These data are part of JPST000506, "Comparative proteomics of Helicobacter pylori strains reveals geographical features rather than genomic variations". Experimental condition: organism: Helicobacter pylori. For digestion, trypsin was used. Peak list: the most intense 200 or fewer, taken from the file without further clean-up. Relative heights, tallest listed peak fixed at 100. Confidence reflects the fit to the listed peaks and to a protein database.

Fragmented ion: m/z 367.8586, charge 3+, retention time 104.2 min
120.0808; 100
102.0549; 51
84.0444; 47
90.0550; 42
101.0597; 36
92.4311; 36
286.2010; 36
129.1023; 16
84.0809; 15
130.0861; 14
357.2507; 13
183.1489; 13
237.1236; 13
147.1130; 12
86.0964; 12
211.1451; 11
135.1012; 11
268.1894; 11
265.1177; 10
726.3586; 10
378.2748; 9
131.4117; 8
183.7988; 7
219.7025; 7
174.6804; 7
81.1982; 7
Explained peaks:
147.11,y1 +K
357.25,y3 +PL
265.12,b2 +TY
129.10,y1-H2O
130.09,y1-NH3
237.12,a2
84.04,E-H2O immonium
84.08,K-NH3 immonium
86.10,L/I immonium
102.05,E immonium
120.08,F immonium
Call: TYFGFEPLK
Posterior probability: 0.90
Calculated mass: 1100.5542 Da
Share of listed intensity explained: 55%
Bonds covered: 3 of 8
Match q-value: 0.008
From protein: Large ribosomal subunit protein uL23 (rplW, P66119)
Precursor neutral mass: 1100.554 Da
Residues whose order the peaks leave open: T1-Y2, F3-E6, P7-L8